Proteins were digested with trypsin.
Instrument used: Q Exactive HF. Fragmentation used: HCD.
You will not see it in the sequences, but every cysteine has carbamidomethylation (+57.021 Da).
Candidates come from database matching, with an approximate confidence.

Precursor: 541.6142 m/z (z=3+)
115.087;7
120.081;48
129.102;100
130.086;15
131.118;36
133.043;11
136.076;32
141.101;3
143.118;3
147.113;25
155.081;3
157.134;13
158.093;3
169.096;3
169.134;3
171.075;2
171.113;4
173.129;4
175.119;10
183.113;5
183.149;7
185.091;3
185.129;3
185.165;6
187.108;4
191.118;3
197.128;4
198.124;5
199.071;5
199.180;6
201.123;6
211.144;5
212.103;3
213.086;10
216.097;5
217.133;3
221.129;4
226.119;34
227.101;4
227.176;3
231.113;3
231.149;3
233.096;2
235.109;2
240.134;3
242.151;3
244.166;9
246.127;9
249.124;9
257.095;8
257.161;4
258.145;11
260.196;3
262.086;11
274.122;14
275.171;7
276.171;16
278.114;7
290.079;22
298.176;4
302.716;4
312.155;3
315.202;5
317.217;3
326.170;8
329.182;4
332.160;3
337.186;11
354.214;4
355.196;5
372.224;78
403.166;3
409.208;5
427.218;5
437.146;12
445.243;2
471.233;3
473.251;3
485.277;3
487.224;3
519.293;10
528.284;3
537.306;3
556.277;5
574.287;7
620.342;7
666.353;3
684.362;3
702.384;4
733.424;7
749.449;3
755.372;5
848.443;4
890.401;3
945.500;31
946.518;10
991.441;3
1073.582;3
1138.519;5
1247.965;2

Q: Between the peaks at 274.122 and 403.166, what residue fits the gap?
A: Gap: 129.044 | Match: glutamate (E) | Residue mass: 129.043

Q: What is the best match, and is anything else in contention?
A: LCEFKPDITFPQK
Posterior probability: 99%

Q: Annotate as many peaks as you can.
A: 120.08 immonium F | 129.10 y1-H2O | 130.09 y1-NH3 | 133.04 immonium C(cam) | 147.11 y1 | 246.13 a2 | 257.16 y2-H2O | 258.15 y2-NH3 | 274.12 b2 | 275.17 y2 | 326.17 internal-PDI | 354.21 y3-H2O | 355.20 y3-NH3 | 372.22 y3 | 403.17 b3 | 427.22 internal-PDIT | 437.15 internal-CEF | 473.25 y8²⁺ | 519.29 y4 | 537.31 y9²⁺ | 574.29 internal-PDITF | 620.34 y5 | 666.35 y11-H2O²⁺ | 733.42 y6 | 755.37 y12²⁺ | 848.44 y7 | 890.40 b7 | 945.50 y8 | 1073.58 y9

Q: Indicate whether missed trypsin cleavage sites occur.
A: Zero.